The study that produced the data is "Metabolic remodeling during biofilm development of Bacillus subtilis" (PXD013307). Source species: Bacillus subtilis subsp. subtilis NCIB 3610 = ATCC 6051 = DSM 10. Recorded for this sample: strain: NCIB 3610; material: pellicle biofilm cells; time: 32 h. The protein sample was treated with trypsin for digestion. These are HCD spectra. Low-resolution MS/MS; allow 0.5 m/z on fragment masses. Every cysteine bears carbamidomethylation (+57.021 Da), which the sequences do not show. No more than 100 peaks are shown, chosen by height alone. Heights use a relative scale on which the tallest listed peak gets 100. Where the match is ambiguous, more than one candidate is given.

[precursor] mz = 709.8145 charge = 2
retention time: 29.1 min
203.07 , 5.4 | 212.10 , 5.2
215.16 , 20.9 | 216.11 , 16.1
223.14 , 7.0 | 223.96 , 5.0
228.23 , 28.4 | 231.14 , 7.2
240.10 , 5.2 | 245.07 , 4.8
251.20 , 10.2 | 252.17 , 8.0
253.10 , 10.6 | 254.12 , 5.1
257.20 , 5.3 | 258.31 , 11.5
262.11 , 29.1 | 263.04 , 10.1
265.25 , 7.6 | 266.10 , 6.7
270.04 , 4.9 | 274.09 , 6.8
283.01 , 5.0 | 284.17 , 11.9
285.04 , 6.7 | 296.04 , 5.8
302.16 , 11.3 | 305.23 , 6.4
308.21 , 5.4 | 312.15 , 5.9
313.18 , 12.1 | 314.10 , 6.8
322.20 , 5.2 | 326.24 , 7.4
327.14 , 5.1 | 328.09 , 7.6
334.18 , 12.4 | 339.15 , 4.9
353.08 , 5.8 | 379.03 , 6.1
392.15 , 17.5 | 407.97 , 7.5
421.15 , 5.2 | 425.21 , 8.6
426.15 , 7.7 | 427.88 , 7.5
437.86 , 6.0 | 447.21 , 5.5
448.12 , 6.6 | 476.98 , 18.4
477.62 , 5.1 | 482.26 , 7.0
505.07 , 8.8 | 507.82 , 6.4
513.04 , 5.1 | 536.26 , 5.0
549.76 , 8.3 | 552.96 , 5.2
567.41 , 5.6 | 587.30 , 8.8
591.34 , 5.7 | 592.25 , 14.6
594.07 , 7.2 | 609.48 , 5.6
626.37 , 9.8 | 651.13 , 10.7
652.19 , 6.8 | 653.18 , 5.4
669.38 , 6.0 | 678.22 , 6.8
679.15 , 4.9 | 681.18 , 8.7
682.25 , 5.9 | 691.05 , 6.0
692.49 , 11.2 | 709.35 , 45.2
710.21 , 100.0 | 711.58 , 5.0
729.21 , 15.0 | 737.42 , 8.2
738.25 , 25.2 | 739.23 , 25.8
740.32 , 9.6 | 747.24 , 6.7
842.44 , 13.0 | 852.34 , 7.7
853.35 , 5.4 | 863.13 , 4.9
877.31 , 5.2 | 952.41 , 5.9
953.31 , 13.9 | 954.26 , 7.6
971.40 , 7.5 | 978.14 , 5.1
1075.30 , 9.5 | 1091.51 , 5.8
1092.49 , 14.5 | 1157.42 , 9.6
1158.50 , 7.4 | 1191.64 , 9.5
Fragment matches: 592.25 (y5), 729.21 (y6 +H), 842.44 (y7 +I), 971.40 (y8 +E), 1157.42 (y9 +W), 262.11 (b2 +NM[+15.9949]), 448.12 (b3 +W), 245.07 (b2-NH3), 1158.50 (y9 isotope)
Candidate sequences: {"NM[+15.9949]WEIHDMAQK": "strong, 90%"}
Modified residues: oxidation on M2 | Formula: C60H91N17O19S2 | Error: +1.8 ppm | Backbone bonds with an ion: 5 of 10 | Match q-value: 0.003 | Protein match: Antilisterial bacteriocin subtilosin biosynthesis protein AlbA (albA, P71011) | Order not fixed by the main ion series: N1-M2, D7-K11